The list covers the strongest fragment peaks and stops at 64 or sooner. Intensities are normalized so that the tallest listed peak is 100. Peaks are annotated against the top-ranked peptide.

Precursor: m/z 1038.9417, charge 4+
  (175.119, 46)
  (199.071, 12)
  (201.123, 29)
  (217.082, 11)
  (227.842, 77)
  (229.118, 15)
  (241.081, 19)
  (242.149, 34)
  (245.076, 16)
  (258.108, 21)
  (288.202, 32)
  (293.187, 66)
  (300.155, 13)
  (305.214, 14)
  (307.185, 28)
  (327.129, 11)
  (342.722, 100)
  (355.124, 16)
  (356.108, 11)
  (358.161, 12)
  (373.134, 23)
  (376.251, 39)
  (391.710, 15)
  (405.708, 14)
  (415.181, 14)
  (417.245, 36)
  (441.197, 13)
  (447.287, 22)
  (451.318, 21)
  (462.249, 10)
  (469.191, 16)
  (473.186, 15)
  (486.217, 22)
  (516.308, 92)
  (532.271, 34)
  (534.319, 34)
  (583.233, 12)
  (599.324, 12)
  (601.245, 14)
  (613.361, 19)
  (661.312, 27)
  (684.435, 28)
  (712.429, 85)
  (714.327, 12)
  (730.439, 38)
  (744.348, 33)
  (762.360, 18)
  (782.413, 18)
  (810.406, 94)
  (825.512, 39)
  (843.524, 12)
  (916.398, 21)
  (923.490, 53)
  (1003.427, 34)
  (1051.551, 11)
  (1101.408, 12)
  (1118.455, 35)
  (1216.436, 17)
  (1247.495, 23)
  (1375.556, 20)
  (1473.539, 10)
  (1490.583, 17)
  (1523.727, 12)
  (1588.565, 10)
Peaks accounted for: 175.119 is y1, 288.202 is y2, 417.245 is y3, 532.271 is y4, 661.312 is y5, 1101.408 is y9, 1216.436 is y10, 1473.539 is y13, 376.251 is b1, 447.287 is b2, 810.406 is b5, 923.490 is b6, 1051.551 is b7, 1523.727 is b11, 744.348 is y6-H3PO4, 916.398 is y8-H3PO4, 1003.427 is y9-H3PO4, 1118.455 is y10-H3PO4, 1247.495 is y11-H3PO4, 1375.556 is y13-H3PO4, 516.308 is b3-H3PO4, 613.361 is b4-H3PO4, 712.429 is b5-H3PO4, 825.512 is b6-H3PO4, 782.413 is a5, 199.071 is SE-H2O internal, 201.123 is DI-CO internal, 217.082 is SE internal, 229.118 is DI internal, 242.149 is LQ internal, 245.076 is ED internal, 258.108 is QE internal, 300.155 is IEG internal, 355.124 is QED-H2O internal, 358.161 is EDI internal, 373.134 is QED internal, 415.181 is DIEG internal, 473.186 is EDID internal, 486.217 is LQED internal, 305.214 is tag ion
Candidate peptides:
1. (tmtpro)-AAS(ph)PVLQEDIDIEGVQSEGQDNGAEDSGDT(ph)EDELR (prob. 90%)
2. (tmtpro)-AAS(ph)PVLQEDIDIEGVQSEGQDNGAEDS(ph)GDTEDELR (prob. 5%)
The peaks do not settle the modification site.
Molecular formula: C156[13C]7H261N43[15N]2O77P2; Mass error: -4.0 ppm; Explained intensity: 65%; Backbone bonds with an ion: 14 of 34; From protein: DNA repair protein XRCC1 (XRCC1, P18887); Location: 459-493

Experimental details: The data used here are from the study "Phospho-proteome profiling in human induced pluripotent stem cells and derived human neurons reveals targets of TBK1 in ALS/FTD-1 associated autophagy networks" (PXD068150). organism=Homo sapiens. The sample: method: TMTpro 18-plex, Orbitrap HCD MS2. The enzyme used for digestion was trypsin. Ion dissociation was performed by HCD.